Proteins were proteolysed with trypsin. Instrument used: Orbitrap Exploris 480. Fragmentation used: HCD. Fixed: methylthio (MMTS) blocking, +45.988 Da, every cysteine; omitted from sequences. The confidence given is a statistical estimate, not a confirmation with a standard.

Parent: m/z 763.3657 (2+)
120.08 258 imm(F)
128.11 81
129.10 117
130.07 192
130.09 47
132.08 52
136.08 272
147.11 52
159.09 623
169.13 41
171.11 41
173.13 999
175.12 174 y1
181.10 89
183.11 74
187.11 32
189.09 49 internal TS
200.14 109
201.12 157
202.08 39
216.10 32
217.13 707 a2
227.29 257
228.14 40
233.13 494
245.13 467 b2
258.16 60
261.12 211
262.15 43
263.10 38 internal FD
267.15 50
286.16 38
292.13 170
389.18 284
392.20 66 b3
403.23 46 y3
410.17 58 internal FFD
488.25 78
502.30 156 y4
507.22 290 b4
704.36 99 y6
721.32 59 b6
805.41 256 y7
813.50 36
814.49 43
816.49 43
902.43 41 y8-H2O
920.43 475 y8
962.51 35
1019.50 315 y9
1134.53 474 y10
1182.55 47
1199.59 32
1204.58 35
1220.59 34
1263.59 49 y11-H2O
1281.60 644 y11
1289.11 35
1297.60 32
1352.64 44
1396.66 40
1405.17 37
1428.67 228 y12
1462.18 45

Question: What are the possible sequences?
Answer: PFFDVDTSDVVER
Estimated confidence: secure, 99%
Not ruled out: nothing close

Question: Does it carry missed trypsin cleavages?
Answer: No.

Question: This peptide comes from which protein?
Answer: Protein YIP (At3g05280, A0A384K8E3), residues 90 to 102 (not unique: other genes encoding it, 1).